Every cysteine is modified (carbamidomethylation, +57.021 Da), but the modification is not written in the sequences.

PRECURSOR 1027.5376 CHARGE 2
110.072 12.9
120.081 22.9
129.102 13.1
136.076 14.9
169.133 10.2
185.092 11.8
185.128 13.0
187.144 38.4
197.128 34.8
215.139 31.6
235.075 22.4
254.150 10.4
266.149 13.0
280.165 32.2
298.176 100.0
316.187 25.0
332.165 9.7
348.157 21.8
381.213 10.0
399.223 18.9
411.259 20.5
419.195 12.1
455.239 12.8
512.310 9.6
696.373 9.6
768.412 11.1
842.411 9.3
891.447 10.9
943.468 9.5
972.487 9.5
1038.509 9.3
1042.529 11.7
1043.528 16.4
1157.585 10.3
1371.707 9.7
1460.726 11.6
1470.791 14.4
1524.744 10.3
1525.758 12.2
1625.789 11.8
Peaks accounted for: 891.447 -> y8, 1038.509 -> y9, 1524.744 -> y15, 1625.789 -> y16, 215.139 -> b2, 316.187 -> b3, 1371.707 -> b14, 1470.791 -> b15, 197.128 -> b2-H2O, 298.176 -> b3-H2O, 411.259 -> b4-H2O, 512.310 -> b5-H2O, 187.144 -> a2, 185.128 -> IA internal, 235.075 -> SM[Oxidation] internal, 332.165 -> M[Oxidation]IA internal, 348.157 -> SM[Oxidation]I internal, 419.195 -> SM[Oxidation]IA internal, 455.239 -> AVFH internal, 110.072 -> immonium H, 120.081 -> immonium F, 1525.758 -> y15+i
Candidates, best first:
1) ITTITGSTAAVFHAVSM[Oxidation]IAF: 90%
Modifications: oxidation on M17
Chemical formula: C93H148N22O28S
Theoretical neutral mass: 2053.0554 Da
Precursor error: +2.5 ppm
Share of listed intensity explained: 67%
Bond coverage: 8 of 19
Taxon: Homo sapiens
Precursor neutral mass: 2053.061 Da

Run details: Sample origin: Homo sapiens. Dissociation method: HCD.